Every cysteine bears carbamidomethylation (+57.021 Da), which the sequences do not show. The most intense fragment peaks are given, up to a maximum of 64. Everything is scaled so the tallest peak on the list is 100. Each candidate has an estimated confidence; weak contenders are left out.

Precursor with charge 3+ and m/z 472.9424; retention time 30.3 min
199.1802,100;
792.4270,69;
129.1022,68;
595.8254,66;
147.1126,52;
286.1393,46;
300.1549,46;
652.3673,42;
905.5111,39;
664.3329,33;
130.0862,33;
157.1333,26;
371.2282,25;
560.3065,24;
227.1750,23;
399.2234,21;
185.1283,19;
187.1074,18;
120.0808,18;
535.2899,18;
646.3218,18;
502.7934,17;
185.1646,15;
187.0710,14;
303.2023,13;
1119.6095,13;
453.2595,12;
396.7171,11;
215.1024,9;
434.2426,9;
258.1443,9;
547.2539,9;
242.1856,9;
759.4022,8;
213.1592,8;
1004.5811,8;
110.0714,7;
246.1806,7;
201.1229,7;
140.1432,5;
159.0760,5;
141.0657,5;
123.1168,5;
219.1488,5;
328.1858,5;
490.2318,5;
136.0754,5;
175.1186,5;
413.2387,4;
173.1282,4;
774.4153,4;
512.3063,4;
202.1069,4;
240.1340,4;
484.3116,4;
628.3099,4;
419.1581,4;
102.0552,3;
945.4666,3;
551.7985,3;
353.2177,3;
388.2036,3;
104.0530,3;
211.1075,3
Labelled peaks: y1 +K 147.1126; y2 +V 246.1806; y3 +G 303.2023; y4 +M 434.2426; y5 +T 535.2899; y6 +E 664.3329; y7 +K 792.4270; y7^2 396.7171; y8 +I 905.5111; y8^2 453.2595; y9 +V 1004.5811; y9^2 502.7934; y10 +D 1119.6095; y10^2 560.3065; y11^2 +A 595.8254; y12^2 +L 652.3673; b2 +IL 227.1750; b4 +AD 413.2387; b5 +V 512.3063; y1-H2O 129.1022; y1-NH3 130.0862; y6-H2O 646.3218; y7-H2O 774.4153; y7-NH3^2 388.2036; y10-NH3^2 551.7985; a2 199.1802; a5 484.3116; internal-LA-CO 157.1333; internal-AD-CO 159.0760; internal-LA 185.1283; internal-VI-CO 185.1646; internal-AD 187.0710; internal-DV-CO 187.1074; internal-VI 213.1592; internal-DV 215.1024; internal-KE-H2O 240.1340; internal-IK 242.1856; internal-KE 258.1443; internal-ADV 286.1393; internal-LAD 300.1549; internal-DVI 328.1858; internal-IKE-H2O 353.2177; internal-IKE 371.2282; internal-LADV 399.2234; internal-ETMG 419.1581; internal-KETM 490.2318; immonium E 102.0552; immonium M 104.0530
Sequence: ILADVIKETMGVK - almost certain, 99%
Modifications: none
Elemental formula: C63H113N15O19S
Calculated monoisotopic mass: 1415.8058 Da
Bonds covered: 12 of 12
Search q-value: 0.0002
From protein: Aminotransferase, class I (COPRO5265_0556, B5Y814)
Location: 394-406
Observed mass: 1415.805 Da
Order taken from the database: none

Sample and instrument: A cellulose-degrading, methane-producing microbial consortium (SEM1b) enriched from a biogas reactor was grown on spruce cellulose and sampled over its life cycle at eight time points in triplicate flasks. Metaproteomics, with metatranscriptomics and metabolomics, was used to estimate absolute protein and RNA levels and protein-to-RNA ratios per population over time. Sample conditions: organism: SEM1b microbial consortium (Ruminiclostridium thermocellum, Coprothermobacter proteolyticus, Methanothermobacter thermautotrophicus and others); material: cells from culture; medium: spruce cellulose medium; time: 13 h. The enzyme used for digestion was trypsin. Mass spectrometer: Q Exactive. Fragmentation method: HCD.